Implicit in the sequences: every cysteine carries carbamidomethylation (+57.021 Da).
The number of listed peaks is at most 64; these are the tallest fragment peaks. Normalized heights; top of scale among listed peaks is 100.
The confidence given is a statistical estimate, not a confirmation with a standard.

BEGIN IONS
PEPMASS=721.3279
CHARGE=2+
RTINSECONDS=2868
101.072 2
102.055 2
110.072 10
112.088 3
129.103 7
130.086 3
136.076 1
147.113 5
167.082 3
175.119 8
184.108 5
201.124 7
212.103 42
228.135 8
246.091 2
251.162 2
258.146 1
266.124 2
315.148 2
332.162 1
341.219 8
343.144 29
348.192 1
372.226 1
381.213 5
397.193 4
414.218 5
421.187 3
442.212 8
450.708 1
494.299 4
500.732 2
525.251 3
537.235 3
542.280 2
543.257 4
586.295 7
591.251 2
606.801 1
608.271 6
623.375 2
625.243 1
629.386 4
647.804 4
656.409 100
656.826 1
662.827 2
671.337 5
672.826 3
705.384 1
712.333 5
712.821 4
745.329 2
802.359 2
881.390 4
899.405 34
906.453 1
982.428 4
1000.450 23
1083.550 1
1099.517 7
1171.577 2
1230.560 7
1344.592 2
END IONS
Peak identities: 147.113 -> y1 +K; 537.235 -> y4 +CTQ(deam); 608.271 -> y5 +A; 745.329 -> y6 +H; 802.359 -> y7 +G; 899.405 -> y8 +P; 1000.450 -> y9 +T; 500.732 -> y9++; 1099.517 -> y10 +V; 1230.560 -> y11 +M; 1344.592 -> y12 +N; 212.103 -> b2 +PN; 343.144 -> b3 +M; 442.212 -> b4 +V; 543.257 -> b5 +T; 129.103 -> y1-H2O; 130.086 -> y1-NH3; 258.146 -> y2-H2O; 881.390 -> y8-H2O; 525.251 -> b5-H2O; 184.108 -> a2; 315.148 -> a3; 414.218 -> a4; 712.333 -> prec-H2O++; 712.821 -> prec-NH3++; 201.124 -> VT internal; 246.091 -> NM internal; 266.124 -> GHA internal; 332.162 -> MVT internal; 110.072 -> Imm-H
ID: PNMVTPGHACTQ(deam)K
Estimated probability: 99%
Next best: nothing close
Modified residues: deamidation on Q12
Molecular formula: C59H96N18O20S2
Neutral mass: 1440.641 Da
Residues the ladder does not order: C10-Q12

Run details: Origin (species): Homo sapiens. Sample conditions: material: cells; extract: HLA class I bound peptides (immunoprecipitation); fraction: SCX fraction 2. Dissociation method: HCD.